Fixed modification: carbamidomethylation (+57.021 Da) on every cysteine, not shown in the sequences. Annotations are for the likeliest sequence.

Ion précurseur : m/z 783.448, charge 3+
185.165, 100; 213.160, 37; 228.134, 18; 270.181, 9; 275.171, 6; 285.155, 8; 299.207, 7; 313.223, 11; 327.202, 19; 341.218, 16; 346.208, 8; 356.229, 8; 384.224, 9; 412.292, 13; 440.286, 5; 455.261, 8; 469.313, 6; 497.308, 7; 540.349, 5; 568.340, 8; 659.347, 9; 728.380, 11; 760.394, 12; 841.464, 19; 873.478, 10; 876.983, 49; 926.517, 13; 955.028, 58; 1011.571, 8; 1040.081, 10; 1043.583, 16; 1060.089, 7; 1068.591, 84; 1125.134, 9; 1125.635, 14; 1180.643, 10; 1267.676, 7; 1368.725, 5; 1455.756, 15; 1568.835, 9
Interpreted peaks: 275.171 y2, 346.208 y3, 659.347 y6, 760.394 y7, 873.478 y8, 1043.583 y10, 1180.643 y11, 1267.676 y12, 1368.725 y13, 1455.756 y14, 728.380 y14(2+), 1568.835 y15, 841.464 y16(2+), 876.983 y17(2+), 926.517 y18(2+), 955.028 y19(2+), 1011.571 y20(2+), 1040.081 y21(2+), 1068.591 y22(2+), 1125.134 y23(2+), 213.160 b2, 270.181 b3, 327.202 b4, 440.286 b5, 497.308 b6, 185.165 a2, 299.207 a4, 412.292 a5, 469.313 a6, 228.134 LGG internal, 285.155 GGLG internal, 341.218 LGGL internal, 1125.635 y23(2+)+i
Proposed sequence: VLGGLGVAIISTSHGLLTGQQAQK
P(correct): 99%
Mods: none; Intensity explained: 92%; Protein's organism: Streptomyces albidoflavus; Residues whose order the peaks leave open: G15-L16, G19-Q21, Q23-K24

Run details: Proteins were cut into peptides with trypsin. Spectra were recorded on Orbitrap Exploris 480 using HCD fragmentation.